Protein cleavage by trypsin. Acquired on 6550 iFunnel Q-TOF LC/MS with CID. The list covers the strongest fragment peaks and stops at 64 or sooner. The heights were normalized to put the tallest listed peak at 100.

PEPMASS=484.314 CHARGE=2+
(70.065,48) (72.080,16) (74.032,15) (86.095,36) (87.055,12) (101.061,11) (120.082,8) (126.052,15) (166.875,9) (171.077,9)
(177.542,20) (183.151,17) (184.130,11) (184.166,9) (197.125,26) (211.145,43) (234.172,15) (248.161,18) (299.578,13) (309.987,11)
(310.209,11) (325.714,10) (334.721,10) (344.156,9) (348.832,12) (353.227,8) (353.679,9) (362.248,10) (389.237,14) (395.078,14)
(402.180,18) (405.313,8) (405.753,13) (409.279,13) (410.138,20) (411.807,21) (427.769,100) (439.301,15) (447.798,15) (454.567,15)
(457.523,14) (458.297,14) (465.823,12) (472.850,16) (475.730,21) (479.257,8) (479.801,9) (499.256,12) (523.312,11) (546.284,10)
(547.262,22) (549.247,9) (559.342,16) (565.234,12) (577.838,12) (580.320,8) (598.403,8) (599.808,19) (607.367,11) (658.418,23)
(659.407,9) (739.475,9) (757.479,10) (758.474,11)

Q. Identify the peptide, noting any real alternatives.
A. LPVVTPLTK
Conf.: 99%

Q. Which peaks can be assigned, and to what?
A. 248.161 = y2, 458.297 = y4, 559.342 = y5, 658.418 = y6, 757.479 = y7, 427.769 = y8++, 211.145 = b2, 310.209 = b3, 409.279 = b4, 739.475 = y7-H2O, 183.151 = a2, 70.065 = P immonium, 72.080 = V immonium, 86.095 = L/I immonium

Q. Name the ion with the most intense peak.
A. The ion at m/z 427.769 is y8++, corresponding to the last 8 residues (PVVTPLTK), charge 2+.